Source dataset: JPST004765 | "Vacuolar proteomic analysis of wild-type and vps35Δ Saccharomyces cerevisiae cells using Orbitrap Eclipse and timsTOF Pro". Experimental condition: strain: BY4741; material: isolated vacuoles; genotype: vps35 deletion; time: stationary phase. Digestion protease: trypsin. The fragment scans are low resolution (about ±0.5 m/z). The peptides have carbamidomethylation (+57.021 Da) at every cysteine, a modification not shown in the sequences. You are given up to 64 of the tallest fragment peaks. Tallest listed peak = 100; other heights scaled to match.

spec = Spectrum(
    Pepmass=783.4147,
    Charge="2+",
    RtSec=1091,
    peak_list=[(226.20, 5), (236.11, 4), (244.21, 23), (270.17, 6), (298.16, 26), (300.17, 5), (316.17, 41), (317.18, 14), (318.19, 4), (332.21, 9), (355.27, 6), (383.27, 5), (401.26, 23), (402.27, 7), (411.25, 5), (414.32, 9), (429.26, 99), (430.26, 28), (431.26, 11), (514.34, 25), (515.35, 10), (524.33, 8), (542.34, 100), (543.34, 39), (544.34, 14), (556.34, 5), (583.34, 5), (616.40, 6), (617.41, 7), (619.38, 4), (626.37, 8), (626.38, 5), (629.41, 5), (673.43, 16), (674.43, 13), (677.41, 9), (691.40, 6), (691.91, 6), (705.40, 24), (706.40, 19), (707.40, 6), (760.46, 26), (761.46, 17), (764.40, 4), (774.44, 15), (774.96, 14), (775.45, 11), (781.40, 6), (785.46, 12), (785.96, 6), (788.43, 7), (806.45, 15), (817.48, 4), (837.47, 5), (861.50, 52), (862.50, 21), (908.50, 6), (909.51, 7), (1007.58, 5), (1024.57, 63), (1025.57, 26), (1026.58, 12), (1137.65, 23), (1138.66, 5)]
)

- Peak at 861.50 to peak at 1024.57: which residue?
  It works out to 163.07, which fits tyrosine (Y) (residue mass 163.06).

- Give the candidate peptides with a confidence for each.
    PSMLIYTSGTTGLPK | firm

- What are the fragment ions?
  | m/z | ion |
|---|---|
| 244.21 | y2 +PK |
| 414.32 | y4 +GL |
| 515.35 | y5 +T |
| 616.40 | y6 +T |
| 673.43 | y7 +G |
| 760.46 | y8 +S |
| 861.50 | y9 +T |
| 1024.57 | y10 +Y |
| 1137.65 | y11 +I |
| 691.40 | y13(2+) +ML |
| 316.17 | b3 +PSM |
| 429.26 | b4 +L |
| 542.34 | b5 +I |
| 705.40 | b6 +Y |
| 806.45 | b7 +T |
| 226.20 | y2-18 |
| 1007.58 | y10-17 |
| 298.16 | b3-18 |
| 411.25 | b4-18 |
| 524.33 | b5-18 |
| 788.43 | b7-18 |
| 401.26 | a4 |
| 514.34 | a5 |
| 677.41 | a6 |
| 774.44 | prec-18(2+) |
| 430.26 | b4 isotope |
| 543.34 | b5 isotope |
| 761.46 | y8 isotope |
| 862.50 | y9 isotope |
| 1025.57 | y10 isotope |
| 1138.66 | y11 isotope |